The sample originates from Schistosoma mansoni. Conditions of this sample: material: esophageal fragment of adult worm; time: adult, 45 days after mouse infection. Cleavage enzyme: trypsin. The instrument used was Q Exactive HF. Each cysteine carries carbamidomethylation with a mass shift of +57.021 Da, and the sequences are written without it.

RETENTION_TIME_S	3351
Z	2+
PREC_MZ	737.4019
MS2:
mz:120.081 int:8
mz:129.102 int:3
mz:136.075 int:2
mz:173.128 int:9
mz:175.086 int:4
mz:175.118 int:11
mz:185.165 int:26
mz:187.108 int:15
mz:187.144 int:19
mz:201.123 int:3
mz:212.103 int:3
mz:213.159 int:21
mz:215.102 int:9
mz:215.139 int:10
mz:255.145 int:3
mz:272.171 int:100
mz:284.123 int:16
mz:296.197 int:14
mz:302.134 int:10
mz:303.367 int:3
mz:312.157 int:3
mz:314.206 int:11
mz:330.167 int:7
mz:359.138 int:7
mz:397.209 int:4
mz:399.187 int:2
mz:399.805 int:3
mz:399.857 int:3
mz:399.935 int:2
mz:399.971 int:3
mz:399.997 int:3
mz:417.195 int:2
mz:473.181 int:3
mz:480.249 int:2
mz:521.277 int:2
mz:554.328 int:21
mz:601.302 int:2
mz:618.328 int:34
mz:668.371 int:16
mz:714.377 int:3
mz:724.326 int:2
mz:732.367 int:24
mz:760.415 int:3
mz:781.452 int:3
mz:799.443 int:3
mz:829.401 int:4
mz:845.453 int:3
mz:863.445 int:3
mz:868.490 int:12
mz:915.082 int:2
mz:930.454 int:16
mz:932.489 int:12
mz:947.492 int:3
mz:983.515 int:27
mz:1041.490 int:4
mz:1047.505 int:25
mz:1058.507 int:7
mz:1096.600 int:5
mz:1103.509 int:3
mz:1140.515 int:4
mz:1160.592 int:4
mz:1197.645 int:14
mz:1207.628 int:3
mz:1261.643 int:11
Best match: VLTLDSINPNM[Oxidation]IK, probability 99%
PTMs: oxidation on M11
Formula: C64H112N16O21S
Theoretical neutral mass: 1472.7909 Da
Mass error: -1.1 ppm
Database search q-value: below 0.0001
From protein: alanine transaminase (G4VPX8)
Neutral mass: 1472.789 Da
Marked peaks:
521.277,y4
618.328,y5
732.367,y6
845.453,y7
932.489,y8
1047.505,y9
1160.592,y10
1261.643,y11
213.159,b2
314.206,b3
129.102,y1-18
554.328,y5-64
601.302,y5-17
668.371,y6-64
781.452,y7-64
868.490,y8-64
983.515,y9-64
1096.600,y10-64
1197.645,y11-64
296.197,b3-18
185.165,a2
312.157,internal TLD-18
330.167,internal TLD
359.138,internal PNM[Oxidation]
417.195,internal TLDS
473.181,internal NPNM[Oxidation]
Likely also present: DVSIQTDVDLDPR (2+), giving y1 175.118, b2 215.102, y2 272.171, b3 302.134, y6 714.377, y7 829.401, y8 930.454, y9 1058.507